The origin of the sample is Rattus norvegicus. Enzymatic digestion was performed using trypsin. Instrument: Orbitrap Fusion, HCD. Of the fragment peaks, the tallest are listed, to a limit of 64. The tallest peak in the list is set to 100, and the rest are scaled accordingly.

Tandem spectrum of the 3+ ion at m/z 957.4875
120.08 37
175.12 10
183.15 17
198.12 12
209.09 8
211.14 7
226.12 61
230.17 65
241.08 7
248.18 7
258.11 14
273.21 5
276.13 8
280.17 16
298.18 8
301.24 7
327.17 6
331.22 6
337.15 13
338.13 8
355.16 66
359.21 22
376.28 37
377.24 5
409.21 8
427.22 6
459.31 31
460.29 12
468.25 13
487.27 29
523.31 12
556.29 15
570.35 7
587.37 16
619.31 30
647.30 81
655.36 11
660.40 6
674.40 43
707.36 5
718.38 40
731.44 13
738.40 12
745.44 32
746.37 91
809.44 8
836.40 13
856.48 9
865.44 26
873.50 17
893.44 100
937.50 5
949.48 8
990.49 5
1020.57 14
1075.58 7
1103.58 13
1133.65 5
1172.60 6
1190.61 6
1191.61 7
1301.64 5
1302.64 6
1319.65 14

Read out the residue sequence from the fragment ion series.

Precursor neutral mass is 2869.441 Da (m/z 957.4875, charge state 3+).

y series, C-terminal end first, starting from the mass of water plus a proton (19.018):
y1 376.28: +357.26 = K(+229.16)
y2 523.31: +147.03 = M(+15.99)
y4 738.40: +215.09 = a gap that fits N + T, or Q + S (order open)
y5 809.44: +71.04 = A
y6 937.50: +128.06 = Q
Final y -> MH+: 1932.95 = a gap (residues unknown)

b series (read from the N-terminus; start 1.007, a proton):
b1 359.21: +358.20 = E with the terminal +229.16
b2 487.27: +128.06 = Q
b3 647.30: +160.03 = C(+57.02)
b4 746.37: +99.07 = V
b5 893.44: +147.07 = F
b6 990.49: +97.05 = P
b7 1103.58: +113.09 = L/I
b8 1190.61: +87.03 = S
b9 1319.65: +129.04 = E

Given the precursor mass, the b ion at 1319.65 and the y ion at 937.50 break bonds that are 614.31 apart: a gap (residues unknown)

Result: (+229.16)-EQC(+57.02)VFPLSE{614.31}QA{215.09}M(+15.99)K(+229.16), incomplete where a mass is shown. I and L are not distinguished.

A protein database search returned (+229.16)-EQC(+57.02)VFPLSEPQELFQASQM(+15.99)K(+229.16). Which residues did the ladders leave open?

- PQELF: calculated 614.306, observed 614.31
- SQ: calculated 215.091, observed 215.09
The whole peptide comes to 2869.440 Da, against 2869.441 measured.

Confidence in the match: 99%
Assignments: 376.28 (y1), 523.31 (y2), 738.40 (y4), 809.44 (y5), 937.50 (y6), 359.21 (b1), 487.27 (b2), 647.30 (b3), 746.37 (b4), 893.44 (b5), 990.49 (b6), 1103.58 (b7), 1190.61 (b8), 1319.65 (b9), 459.31 (y2-64), 587.37 (y3-64), 674.40 (y4-64), 745.44 (y5-64), 873.50 (y6-64), 1020.57 (y7-64), 1133.65 (y8-64), 1172.60 (b8-18), 1301.64 (b9-18), 331.22 (a1), 619.31 (a3), 718.38 (a4), 865.44 (a5), 1075.58 (a7), 183.15 (int PL-28), 198.12 (int PQ-28), 211.14 (int PL), 226.12 (int PQ), 258.11 (int QE), 276.13 (int FQ), 280.17 (int PLS-18), 298.18 (int PLS), 337.15 (int EPQ-18), 355.16 (int EPQ), 427.22 (int PLSE), 468.25 (int PQEL), 120.08 (imm F), 230.17 (tag ion), 1191.61 (b8 iso1), 1302.64 (b9-18 iso1)